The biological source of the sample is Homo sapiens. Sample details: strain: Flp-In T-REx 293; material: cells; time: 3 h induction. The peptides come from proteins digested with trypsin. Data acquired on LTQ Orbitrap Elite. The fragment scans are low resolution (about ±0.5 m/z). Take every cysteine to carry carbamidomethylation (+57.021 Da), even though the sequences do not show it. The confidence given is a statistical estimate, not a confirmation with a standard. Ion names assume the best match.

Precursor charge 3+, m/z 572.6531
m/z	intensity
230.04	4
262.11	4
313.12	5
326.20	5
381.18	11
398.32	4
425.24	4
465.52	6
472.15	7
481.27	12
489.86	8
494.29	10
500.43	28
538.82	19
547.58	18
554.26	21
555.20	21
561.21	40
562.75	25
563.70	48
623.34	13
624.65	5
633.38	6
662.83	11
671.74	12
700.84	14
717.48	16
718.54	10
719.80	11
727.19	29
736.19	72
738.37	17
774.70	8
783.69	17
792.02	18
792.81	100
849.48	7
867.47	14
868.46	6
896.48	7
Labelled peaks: 381.18 = y3; 494.29 = y4; 623.34 = y5; 738.37 = y6; 867.47 = y7; 500.43 = y8^2+; 671.74 = y11^2+; 736.19 = y12^2+; 792.81 = y13^2+; 717.48 = b6; 849.48 = b7; 489.86 = b8^2+; 547.58 = b9^2+; 262.11 = y2-18; 481.27 = b8-17^2+ or b8-18^2+; 662.83 = y11-17^2+ or y11-18^2+; 783.69 = b13^2+ or y13-18^2+; 868.46 = y7 iso1
Top hit: K[+4.0251]IEQVDK[+4.0251]EDEITEK[+4.0251] (very high, 99%)
Chemical formula: C72H110[2H]12N18O29 | Mass error: -0.2 ppm | Backbone bonds with an ion: 9 of 13 | Protein's organism: Homo sapiens